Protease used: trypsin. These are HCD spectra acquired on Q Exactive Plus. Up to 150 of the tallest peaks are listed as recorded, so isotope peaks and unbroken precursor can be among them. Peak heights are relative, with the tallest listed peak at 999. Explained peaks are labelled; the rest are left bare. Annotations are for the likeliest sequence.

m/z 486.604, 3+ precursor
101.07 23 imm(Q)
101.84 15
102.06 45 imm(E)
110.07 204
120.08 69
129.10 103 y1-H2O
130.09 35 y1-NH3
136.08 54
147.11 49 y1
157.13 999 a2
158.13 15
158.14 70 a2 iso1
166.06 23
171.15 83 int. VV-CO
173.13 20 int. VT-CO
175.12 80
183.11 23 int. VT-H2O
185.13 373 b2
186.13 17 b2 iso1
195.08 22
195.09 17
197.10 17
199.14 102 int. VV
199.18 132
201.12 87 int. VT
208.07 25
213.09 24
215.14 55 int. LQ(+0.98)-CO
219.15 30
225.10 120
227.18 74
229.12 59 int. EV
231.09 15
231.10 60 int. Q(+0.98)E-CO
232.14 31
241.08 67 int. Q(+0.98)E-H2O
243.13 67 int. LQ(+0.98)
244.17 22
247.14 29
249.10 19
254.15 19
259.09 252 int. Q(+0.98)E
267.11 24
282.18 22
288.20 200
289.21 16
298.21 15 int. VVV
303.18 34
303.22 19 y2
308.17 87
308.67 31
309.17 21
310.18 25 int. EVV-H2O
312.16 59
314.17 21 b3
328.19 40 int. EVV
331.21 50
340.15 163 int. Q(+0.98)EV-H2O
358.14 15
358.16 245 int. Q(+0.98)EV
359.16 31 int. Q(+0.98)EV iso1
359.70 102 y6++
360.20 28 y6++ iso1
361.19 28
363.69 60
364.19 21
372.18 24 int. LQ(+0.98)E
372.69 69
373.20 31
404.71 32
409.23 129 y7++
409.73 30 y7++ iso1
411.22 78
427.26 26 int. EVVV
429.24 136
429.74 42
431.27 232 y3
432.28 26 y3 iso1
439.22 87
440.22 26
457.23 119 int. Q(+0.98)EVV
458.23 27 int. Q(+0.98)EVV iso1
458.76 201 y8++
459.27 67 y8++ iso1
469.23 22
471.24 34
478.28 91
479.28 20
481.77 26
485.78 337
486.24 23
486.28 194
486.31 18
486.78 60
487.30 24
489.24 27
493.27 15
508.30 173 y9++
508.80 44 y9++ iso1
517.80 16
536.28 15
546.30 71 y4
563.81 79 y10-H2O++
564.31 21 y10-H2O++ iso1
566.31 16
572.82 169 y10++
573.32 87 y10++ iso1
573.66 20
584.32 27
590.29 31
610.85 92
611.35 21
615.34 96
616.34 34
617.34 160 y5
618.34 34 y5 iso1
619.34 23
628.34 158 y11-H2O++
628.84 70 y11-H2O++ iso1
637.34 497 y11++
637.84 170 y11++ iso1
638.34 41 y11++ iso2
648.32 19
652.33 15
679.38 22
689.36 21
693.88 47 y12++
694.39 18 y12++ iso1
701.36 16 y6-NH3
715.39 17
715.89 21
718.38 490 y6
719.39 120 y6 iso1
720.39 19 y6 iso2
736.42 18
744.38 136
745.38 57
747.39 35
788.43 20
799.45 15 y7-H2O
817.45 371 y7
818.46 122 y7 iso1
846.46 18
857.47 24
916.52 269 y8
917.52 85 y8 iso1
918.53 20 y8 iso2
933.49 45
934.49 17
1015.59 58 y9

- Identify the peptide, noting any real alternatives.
  ALQ(+0.98)EVVVTADQRK, probability 0.99